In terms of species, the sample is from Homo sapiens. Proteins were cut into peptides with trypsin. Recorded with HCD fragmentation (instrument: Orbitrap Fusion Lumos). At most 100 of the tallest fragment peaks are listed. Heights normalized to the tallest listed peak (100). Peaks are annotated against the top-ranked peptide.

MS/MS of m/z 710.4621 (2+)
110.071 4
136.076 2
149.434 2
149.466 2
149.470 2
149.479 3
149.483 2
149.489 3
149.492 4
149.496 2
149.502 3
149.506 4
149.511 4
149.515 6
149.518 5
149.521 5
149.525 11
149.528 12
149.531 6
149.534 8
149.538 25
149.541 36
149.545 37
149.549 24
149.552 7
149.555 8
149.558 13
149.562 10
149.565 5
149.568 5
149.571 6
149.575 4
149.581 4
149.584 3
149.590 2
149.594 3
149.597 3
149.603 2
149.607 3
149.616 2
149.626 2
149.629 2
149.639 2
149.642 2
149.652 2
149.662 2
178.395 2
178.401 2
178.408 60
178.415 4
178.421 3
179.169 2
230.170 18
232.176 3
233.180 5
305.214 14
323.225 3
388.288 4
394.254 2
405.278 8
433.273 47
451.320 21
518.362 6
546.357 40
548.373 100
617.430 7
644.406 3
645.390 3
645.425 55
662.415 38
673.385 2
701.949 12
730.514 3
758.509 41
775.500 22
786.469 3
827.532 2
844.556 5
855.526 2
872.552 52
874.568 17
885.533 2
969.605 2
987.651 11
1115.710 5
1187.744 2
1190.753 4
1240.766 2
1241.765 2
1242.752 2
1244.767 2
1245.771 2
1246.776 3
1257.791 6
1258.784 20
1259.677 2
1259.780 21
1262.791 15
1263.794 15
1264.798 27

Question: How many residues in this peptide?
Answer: A total of 7 residues.

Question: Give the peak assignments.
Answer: 451.320 is y_1 +K[TMTpro] | 548.373 is y_2 +P | 662.415 is y_3 +N | 775.500 is y_4 +I | 874.568 is y_5 +V | 987.651 is y_6 +I | 433.273 is b_1 +[TMTpro]-Q | 546.357 is b_2 +I | 645.425 is b_3 +V | 758.509 is b_4 +I | 872.552 is b_5 +N | 969.605 is b_6 +P | 644.406 is y_3-18 | 645.390 is y_3-17 | 855.526 is b_5-17 | 405.278 is a_1 | 518.362 is a_2 | 617.430 is a_3 | 730.514 is a_4 | 844.556 is a_5 | 701.949 is precursor-17^2 | 305.214 is tag ion

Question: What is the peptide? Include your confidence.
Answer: [TMTpro]-QIVINPK[TMTpro]
Match confidence: confident, 99%

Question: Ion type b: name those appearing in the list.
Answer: b1, b2, b3, b4, b5 and b6.

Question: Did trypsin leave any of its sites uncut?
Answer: The peptide contains none.

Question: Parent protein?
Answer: Coatomer subunit beta' (COPB2, P35606), residues 147 to 153.

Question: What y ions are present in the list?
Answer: y1, y2, y3, y4, y5 and y6.